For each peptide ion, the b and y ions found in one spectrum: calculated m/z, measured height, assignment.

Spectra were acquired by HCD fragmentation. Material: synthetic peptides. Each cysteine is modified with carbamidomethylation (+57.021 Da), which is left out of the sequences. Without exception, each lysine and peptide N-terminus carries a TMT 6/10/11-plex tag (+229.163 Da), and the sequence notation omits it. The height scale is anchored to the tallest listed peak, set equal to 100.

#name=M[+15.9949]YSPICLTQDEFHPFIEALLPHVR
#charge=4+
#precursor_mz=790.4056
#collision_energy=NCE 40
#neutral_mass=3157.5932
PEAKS
175.119,23 y1
206.127,3 y3(2+)
254.653,8 y4(2+)
274.187,6 y2
377.206,30 b1
411.246,9 y3
508.299,79 y4
540.269,23 b2
621.383,17 y5
627.301,82 b3
734.467,9 y6
805.504,24 y7
837.438,43 b5
852.965,2 y14(2+)
934.547,20 y8
997.468,13 b6
1047.631,15 y9
1110.552,2 b7
1194.699,14 y10
1291.752,100 y11
1428.811,10 y12
1575.879,3 y13
END

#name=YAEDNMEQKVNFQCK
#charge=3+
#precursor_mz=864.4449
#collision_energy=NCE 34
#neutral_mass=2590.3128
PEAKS
376.276,54 y1
393.234,70 b1
464.271,30 b2
536.306,60 y2
593.313,35 b3
664.365,39 y3
691.405,21 y7(2+)
708.340,100 b4
755.434,53 y8(2+)
784.395,95 b9(2+)
811.433,49 y4
819.956,41 y9(2+)
822.383,29 b5
833.929,55 b10(2+)
885.476,14 y10(2+)
890.951,50 b11(2+)
925.476,89 y5
942.497,81 y11(2+)
953.424,21 b6
964.485,19 b12(2+)
1000.011,20 y12(2+)
1024.545,42 y6
1028.514,15 b13(2+)
1064.532,14 y13(2+)
1082.466,26 b7
1100.051,32 y14(2+)
1108.529,6 b14(2+)
END

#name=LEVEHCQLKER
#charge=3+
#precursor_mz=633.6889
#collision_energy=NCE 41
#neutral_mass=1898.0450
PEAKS
175.119,100 y1
304.162,7 y2
331.213,2 y3(2+)
343.254,21 b1
387.755,2 y4(2+)
419.237,18 b5(2+)
472.297,50 b2
499.252,9 b6(2+)
531.800,11 y6(2+)
563.282,11 b7(2+)
571.365,29 b3
600.329,30 y7(2+)
619.824,4 b8(2+)
664.851,7 y8(2+)
700.408,75 b4
714.385,12 y9(2+)
774.503,7 y4
778.906,14 y10(2+)
798.453,5 b9(2+)
837.467,14 b5
862.974,14 b10(2+)
902.562,7 y5
997.497,5 b6
1062.593,20 y6
1125.556,4 b7
1199.652,12 y7
1238.640,4 b8
1328.694,7 y8
1427.763,2 y9
END

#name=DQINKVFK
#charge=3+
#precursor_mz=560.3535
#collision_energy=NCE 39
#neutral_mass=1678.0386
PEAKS
345.197,100 b1
376.276,61 y1
473.256,57 b2
490.339,16 y4(2+)
523.344,82 y2
529.324,58 b5(2+)
547.360,38 y5(2+)
578.858,38 b6(2+)
586.340,27 b3
603.902,20 y6(2+)
622.413,41 y3
652.392,19 b7(2+)
667.932,52 y7(2+)
700.383,21 b4
979.670,3 y4
1093.713,6 y5
END

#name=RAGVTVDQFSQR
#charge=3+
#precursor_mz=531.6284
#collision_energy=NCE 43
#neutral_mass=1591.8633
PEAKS
175.119,43 y1
193.639,9 b1(2+)
257.669,11 b3(2+)
303.178,7 y2
307.203,4 b4(2+)
357.727,19 b5(2+)
386.271,4 b1
390.210,25 y3
407.261,8 b6(2+)
457.308,1 b2
464.774,100 b7(2+)
514.330,6 b3
528.804,31 b8(2+)
537.278,27 y4
602.338,3 b9(2+)
613.398,5 b4
645.854,2 b10(2+)
665.337,35 y5
709.883,2 b11(2+)
714.446,7 b5
780.363,27 y6
813.514,2 b6
879.432,7 y7
928.541,11 b7
980.480,5 y8
1056.600,3 b8
1207.607,1 y11
END